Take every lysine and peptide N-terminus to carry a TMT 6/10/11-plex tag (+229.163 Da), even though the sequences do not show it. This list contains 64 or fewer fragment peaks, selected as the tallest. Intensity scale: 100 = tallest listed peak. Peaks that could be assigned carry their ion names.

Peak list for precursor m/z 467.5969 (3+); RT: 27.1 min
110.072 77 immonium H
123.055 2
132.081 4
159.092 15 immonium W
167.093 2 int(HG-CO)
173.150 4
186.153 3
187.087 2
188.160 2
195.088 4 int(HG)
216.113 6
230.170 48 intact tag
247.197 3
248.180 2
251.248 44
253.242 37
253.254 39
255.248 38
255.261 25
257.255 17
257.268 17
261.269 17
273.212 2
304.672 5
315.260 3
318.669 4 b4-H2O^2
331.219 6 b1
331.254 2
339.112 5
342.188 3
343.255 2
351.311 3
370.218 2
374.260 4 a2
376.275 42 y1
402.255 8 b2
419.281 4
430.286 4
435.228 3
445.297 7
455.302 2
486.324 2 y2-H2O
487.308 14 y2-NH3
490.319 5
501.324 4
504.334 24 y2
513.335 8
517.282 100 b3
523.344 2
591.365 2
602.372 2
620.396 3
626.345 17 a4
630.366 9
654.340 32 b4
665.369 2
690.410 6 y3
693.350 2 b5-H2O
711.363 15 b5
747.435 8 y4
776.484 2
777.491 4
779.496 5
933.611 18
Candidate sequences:
- TADHGWQK	99%
Mods: only the fixed ones | Calculated mass: 1399.7614 Da | Mass error: +5.3 ppm | Explained intensity: 53% | Bonds covered: 7 of 7 | Protein's organism: Pisum sativum | Neutral mass: 1399.769 Da | Residues the ladder does not order: none

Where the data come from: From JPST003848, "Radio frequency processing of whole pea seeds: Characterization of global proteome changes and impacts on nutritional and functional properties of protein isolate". Organism(s): Lathyrus oleraceus subsp. oleraceus. The sample: material: seed protein isolate. Digestion enzyme: trypsin. Measured on Q Exactive.